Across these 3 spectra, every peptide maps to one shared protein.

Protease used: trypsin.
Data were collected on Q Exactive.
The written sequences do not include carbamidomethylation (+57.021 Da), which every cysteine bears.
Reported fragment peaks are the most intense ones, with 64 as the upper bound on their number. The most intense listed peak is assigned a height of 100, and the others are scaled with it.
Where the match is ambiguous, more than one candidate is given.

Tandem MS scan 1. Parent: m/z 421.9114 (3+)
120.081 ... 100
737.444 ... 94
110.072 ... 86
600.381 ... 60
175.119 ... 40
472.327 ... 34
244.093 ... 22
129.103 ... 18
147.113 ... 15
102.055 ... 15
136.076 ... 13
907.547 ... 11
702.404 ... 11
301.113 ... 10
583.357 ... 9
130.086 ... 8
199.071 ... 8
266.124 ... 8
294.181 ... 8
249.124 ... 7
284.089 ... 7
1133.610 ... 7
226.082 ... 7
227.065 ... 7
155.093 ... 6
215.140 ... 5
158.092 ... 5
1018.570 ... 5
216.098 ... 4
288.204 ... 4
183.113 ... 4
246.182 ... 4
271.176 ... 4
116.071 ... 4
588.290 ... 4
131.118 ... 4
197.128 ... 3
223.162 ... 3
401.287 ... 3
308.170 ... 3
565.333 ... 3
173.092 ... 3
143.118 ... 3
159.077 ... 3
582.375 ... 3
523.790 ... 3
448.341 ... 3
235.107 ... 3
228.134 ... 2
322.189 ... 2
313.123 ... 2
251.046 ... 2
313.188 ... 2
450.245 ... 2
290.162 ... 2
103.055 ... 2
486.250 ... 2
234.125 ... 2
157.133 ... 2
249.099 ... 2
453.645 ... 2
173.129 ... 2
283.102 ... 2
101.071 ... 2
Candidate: INEGLHQALLR
Reliability: firm
Lower-ranked matches: none close
Peak labels:
120.081 ... 100 [none]
737.444 ... 94 [y6]
110.072 ... 86 [imm(H)]
600.381 ... 60 [y5]
175.119 ... 40 [y1]
472.327 ... 34 [y4]
244.093 ... 22 [int. NE]
129.103 ... 18 [none]
147.113 ... 15 [none]
102.055 ... 15 [imm(E)]
136.076 ... 13 [none]
907.547 ... 11 [y8]
702.404 ... 11 [none]
301.113 ... 10 [int. NEG]
583.357 ... 9 [y5-NH3]
130.086 ... 8 [none]
199.071 ... 8 [none]
266.124 ... 8 [int. HQ]
294.181 ... 8 [none]
249.124 ... 7 [none]
284.089 ... 7 [none]
1133.610 ... 7 [y10-NH3]
226.082 ... 7 [int. NE-H2O]
227.065 ... 7 [none]
155.093 ... 6 [none]
215.140 ... 5 [none]
158.092 ... 5 [y1-NH3]
1018.570 ... 5 [y9-H2O]
216.098 ... 4 [int. NE-CO]
288.204 ... 4 [y2]
183.113 ... 4 [none]
246.182 ... 4 [none]
271.176 ... 4 [y2-NH3]
116.071 ... 4 [none]
588.290 ... 4 [none]
131.118 ... 4 [none]
197.128 ... 3 [none]
223.162 ... 3 [none]
401.287 ... 3 [y3]
308.170 ... 3 [int. GLH]
565.333 ... 3 [none]
173.092 ... 3 [none]
143.118 ... 3 [none]
159.077 ... 3 [none]
582.375 ... 3 [none]
523.790 ... 3 [none]
448.341 ... 3 [none]
235.107 ... 3 [none]
228.134 ... 2 [b2]
322.189 ... 2 [none]
313.123 ... 2 [none]
251.046 ... 2 [none]
313.188 ... 2 [int. QAL]
450.245 ... 2 [int. LHQA]
290.162 ... 2 [none]
103.055 ... 2 [none]
486.250 ... 2 [none]
234.125 ... 2 [none]
157.133 ... 2 [none]
249.099 ... 2 [none]
453.645 ... 2 [none]
173.129 ... 2 [none]
283.102 ... 2 [int. NEG-H2O]
101.071 ... 2 [imm(Q)]

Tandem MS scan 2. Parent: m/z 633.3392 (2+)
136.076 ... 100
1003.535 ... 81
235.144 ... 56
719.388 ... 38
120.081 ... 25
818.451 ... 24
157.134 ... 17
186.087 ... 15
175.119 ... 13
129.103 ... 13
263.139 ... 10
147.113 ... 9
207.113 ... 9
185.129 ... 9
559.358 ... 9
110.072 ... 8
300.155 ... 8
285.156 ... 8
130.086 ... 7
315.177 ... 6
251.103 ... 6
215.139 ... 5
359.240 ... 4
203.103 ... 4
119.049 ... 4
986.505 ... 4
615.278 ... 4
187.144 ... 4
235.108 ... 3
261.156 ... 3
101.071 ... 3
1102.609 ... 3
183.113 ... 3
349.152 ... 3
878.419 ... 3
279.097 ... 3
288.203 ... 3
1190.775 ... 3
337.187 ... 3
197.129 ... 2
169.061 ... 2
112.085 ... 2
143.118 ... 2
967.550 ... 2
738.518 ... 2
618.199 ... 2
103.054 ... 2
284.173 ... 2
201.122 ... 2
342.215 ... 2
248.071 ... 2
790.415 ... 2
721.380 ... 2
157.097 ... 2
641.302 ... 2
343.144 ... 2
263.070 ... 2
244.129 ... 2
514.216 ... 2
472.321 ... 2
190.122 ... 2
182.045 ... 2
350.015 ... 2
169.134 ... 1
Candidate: YVGQVCSIALR
Reliability: firm
Lower-ranked matches: none close
Peak labels:
136.076 ... 100 [imm(Y)]
1003.535 ... 81 [y9]
235.144 ... 56 [a2]
719.388 ... 38 [y6]
120.081 ... 25 [none]
818.451 ... 24 [y7]
157.134 ... 17 [int. IA-CO]
186.087 ... 15 [int. GQ]
175.119 ... 13 [y1]
129.103 ... 13 [int. VG-CO]
263.139 ... 10 [b2]
147.113 ... 9 [none]
207.113 ... 9 [none]
185.129 ... 9 [int. IA]
559.358 ... 9 [y5]
110.072 ... 8 [none]
300.155 ... 8 [none]
285.156 ... 8 [int. VGQ]
130.086 ... 7 [none]
315.177 ... 6 [none]
251.103 ... 6 [none]
215.139 ... 5 [none]
359.240 ... 4 [y3]
203.103 ... 4 [none]
119.049 ... 4 [none]
986.505 ... 4 [y9-NH3]
615.278 ... 4 [none]
187.144 ... 4 [none]
235.108 ... 3 [none]
261.156 ... 3 [none]
101.071 ... 3 [imm(Q)]
1102.609 ... 3 [y10]
183.113 ... 3 [int. SI-H2O]
349.152 ... 3 [none]
878.419 ... 3 [none]
279.097 ... 3 [none]
288.203 ... 3 [y2]
1190.775 ... 3 [none]
337.187 ... 3 [none]
197.129 ... 2 [none]
169.061 ... 2 [none]
112.085 ... 2 [none]
143.118 ... 2 [none]
967.550 ... 2 [none]
738.518 ... 2 [none]
618.199 ... 2 [none]
103.054 ... 2 [none]
284.173 ... 2 [none]
201.122 ... 2 [int. SI]
342.215 ... 2 [y3-NH3]
248.071 ... 2 [int. CS]
790.415 ... 2 [none]
721.380 ... 2 [none]
157.097 ... 2 [int. VG]
641.302 ... 2 [none]
343.144 ... 2 [none]
263.070 ... 2 [none]
244.129 ... 2 [none]
514.216 ... 2 [none]
472.321 ... 2 [y4]
190.122 ... 2 [none]
182.045 ... 2 [none]
350.015 ... 2 [none]
169.134 ... 1 [none]

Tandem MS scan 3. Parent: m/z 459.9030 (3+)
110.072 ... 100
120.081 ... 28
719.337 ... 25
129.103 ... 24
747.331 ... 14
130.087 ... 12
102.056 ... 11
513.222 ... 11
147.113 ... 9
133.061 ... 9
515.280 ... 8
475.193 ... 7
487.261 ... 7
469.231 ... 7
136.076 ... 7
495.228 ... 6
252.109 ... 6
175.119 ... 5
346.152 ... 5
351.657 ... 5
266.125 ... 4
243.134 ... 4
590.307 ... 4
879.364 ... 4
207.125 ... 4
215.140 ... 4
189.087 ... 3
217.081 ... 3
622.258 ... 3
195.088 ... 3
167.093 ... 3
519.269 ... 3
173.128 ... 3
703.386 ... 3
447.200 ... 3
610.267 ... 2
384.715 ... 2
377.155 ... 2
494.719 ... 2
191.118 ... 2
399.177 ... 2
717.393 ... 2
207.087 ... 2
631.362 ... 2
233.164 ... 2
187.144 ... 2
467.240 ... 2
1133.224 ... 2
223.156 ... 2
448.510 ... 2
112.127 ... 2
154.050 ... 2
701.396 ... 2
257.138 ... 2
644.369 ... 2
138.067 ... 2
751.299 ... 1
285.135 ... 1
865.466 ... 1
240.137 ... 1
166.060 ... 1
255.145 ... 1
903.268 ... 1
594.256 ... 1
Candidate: HNFNPHIELEK
Reliability: firm
Lower-ranked matches: none close
Peak labels:
110.072 ... 100 [imm(H)]
120.081 ... 28 [imm(F)]
719.337 ... 25 [a6]
129.103 ... 24 [y1-H2O]
747.331 ... 14 [b6]
130.087 ... 12 [y1-NH3]
102.056 ... 11 [imm(E)]
513.222 ... 11 [b4]
147.113 ... 9 [y1]
133.061 ... 9 [none]
515.280 ... 8 [none]
475.193 ... 7 [none]
487.261 ... 7 [none]
469.231 ... 7 [none]
136.076 ... 7 [none]
495.228 ... 6 [b8 2+]
252.109 ... 6 [b2]
175.119 ... 5 [none]
346.152 ... 5 [none]
351.657 ... 5 [none]
266.125 ... 4 [none]
243.134 ... 4 [int. IE]
590.307 ... 4 [none]
879.364 ... 4 [none]
207.125 ... 4 [none]
215.140 ... 4 [int. IE-CO]
189.087 ... 3 [none]
217.081 ... 3 [none]
622.258 ... 3 [none]
195.088 ... 3 [none]
167.093 ... 3 [none]
519.269 ... 3 [none]
173.128 ... 3 [none]
703.386 ... 3 [none]
447.200 ... 3 [none]
610.267 ... 2 [b5]
384.715 ... 2 [y6 2+]
377.155 ... 2 [none]
494.719 ... 2 [none]
191.118 ... 2 [none]
399.177 ... 2 [b3]
717.393 ... 2 [none]
207.087 ... 2 [none]
631.362 ... 2 [y5]
233.164 ... 2 [none]
187.144 ... 2 [none]
467.240 ... 2 [none]
1133.224 ... 2 [none]
223.156 ... 2 [none]
448.510 ... 2 [none]
112.127 ... 2 [none]
154.050 ... 2 [none]
701.396 ... 2 [none]
257.138 ... 2 [none]
644.369 ... 2 [none]
138.067 ... 2 [none]
751.299 ... 1 [none]
285.135 ... 1 [none]
865.466 ... 1 [y7]
240.137 ... 1 [none]
166.060 ... 1 [none]
255.145 ... 1 [none]
903.268 ... 1 [none]
594.256 ... 1 [none]

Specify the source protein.
Hexokinase (TPE_0072, S5ZRE2, Treponema pedis).

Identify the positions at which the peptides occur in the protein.
HNFNPHIELEK (11-21), INEGLHQALLR (161-171), YVGQVCSIALR (280-290).

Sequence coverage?
The peptides cover 33 of the 436 residues, i.e. 8%.